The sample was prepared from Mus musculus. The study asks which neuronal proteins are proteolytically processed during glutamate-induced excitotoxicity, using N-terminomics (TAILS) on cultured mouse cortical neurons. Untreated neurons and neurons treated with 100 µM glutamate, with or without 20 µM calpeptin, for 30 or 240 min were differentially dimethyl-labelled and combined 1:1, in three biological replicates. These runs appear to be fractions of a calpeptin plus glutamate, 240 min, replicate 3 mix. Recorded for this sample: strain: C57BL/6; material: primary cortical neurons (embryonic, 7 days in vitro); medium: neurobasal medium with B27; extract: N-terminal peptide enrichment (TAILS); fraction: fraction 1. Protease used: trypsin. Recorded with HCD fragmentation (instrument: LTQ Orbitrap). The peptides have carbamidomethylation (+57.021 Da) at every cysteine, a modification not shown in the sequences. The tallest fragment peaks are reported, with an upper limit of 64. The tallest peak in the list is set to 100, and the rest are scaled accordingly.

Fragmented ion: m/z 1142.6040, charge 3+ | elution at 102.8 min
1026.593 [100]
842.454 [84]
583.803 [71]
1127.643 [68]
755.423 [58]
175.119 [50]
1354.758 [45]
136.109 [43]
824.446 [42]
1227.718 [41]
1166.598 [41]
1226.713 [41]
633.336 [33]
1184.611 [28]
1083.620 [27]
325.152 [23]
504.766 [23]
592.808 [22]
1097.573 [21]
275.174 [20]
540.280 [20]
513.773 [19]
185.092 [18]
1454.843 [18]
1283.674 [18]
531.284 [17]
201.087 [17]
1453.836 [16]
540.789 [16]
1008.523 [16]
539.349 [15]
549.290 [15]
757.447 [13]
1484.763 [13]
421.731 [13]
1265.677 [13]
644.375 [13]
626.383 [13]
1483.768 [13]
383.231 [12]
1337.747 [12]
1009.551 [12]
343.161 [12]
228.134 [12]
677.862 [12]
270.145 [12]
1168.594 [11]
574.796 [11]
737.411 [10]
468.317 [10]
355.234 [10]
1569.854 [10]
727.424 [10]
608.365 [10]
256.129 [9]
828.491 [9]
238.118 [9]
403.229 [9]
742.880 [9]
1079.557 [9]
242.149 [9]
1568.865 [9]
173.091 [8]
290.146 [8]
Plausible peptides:
1. [+32.0564]-MK[+32.0564]GSASESPSASVAEATTTDVQVTPTALLQLDR (confidence 90%)
Modified residues: a deuterated dimethyl label on the N-terminus and a deuterated dimethyl label on K2; Chemical formula: C144H237[2H]8N39O54S; Calculated monoisotopic mass: 3424.7847 Da; Error: +1.6 ppm; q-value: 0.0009; Precursor neutral mass: 3424.790 Da; Stretches of unproven order: M1-S4, P9-S10, A16-T19, P25-T26
Annotated peaks:
- 175.119: y1+
- 290.146: y2+
- 403.229: y3+
- 531.284: y4+
- 644.375: y5+
- 757.447: y6+
- 828.491: y7+
- 1026.593: y9+
- 1127.643: y10+
- 1226.713: y11+
- 1354.758: y12+
- 1453.836: y13+
- 727.424: y13++
- 1568.865: y14+
- 468.317: b4+
- 539.349: b5+
- 626.383: b6+
- 755.423: b7+
- 842.454: b8+
- 421.731: b8++
- 513.773: b10++
- 1097.573: b11+
- 549.290: b11++
- 1184.611: b12+
- 592.808: b12++
- 1283.674: b13+
- 677.862: b14++
- 1483.768: b15+
- 1337.747: y12-NH3+
- 608.365: b6-H2O+
- 737.411: b7-H2O+
- 824.446: b8-H2O+
- 1008.523: b10-H2O+
- 504.766: b10-H2O++
- 1079.557: b11-H2O+
- 540.280: b11-H2O++
- 1166.598: b12-H2O+
- 583.803: b12-H2O++
- 1265.677: b13-H2O+
- 633.336: b13-H2O++
- 136.109: a1+
- 173.091: internal AT
- 185.092: internal SP
- 201.087: internal AE
- 228.134: internal VQ
- 238.118: internal PSA-H2O
- 242.149: internal LQ
- 256.129: internal PSA
- 270.145: internal PTA
- 343.161: internal DVQ
- 355.234: internal LLQ
- 383.231: internal PTAL
- 1227.718: y11+ isotope
- 1454.843: y13+ isotope
- 1484.763: b15+ isotope